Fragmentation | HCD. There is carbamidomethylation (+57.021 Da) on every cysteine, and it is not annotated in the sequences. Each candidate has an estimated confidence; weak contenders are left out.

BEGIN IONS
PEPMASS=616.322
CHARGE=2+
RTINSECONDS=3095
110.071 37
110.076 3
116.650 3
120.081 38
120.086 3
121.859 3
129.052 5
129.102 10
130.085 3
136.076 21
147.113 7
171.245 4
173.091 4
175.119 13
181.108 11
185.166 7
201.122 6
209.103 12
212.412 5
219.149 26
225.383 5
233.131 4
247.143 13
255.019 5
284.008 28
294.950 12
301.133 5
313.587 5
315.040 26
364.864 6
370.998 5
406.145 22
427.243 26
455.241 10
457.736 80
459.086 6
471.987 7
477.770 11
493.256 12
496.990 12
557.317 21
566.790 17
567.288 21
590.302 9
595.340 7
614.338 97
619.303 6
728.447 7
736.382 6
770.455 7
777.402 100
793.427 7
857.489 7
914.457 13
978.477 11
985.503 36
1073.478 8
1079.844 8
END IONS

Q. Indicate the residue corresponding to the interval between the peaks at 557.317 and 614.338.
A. The residue mass of glycine (G) is 57.021, which matches the gap of 57.021.

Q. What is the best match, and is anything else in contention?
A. VFAHYGPVWR - 99%

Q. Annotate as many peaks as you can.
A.
- 110.071: imm H
- 120.081: imm F
- 136.076: imm Y
- 175.119: y1+
- 181.108: int AH-CO
- 209.103: int AH
- 219.149: a2+
- 247.143: b2+
- 427.243: a4+
- 455.241: b4+
- 457.736: y7++
- 493.256: y8++
- 557.317: y4+
- 566.790: y9++
- 567.288: y9++ M+1
- 614.338: y5+
- 777.402: y6+
- 914.457: y7+
- 985.503: y8+

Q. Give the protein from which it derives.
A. Cytochrome P450 2U1 (CYP2U1, Q7Z449), residues 166 to 175.

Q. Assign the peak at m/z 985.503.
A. The m/z 985.503 peak is y8+, meaning the last 8 residues (AHYGPVWR), charge 1+.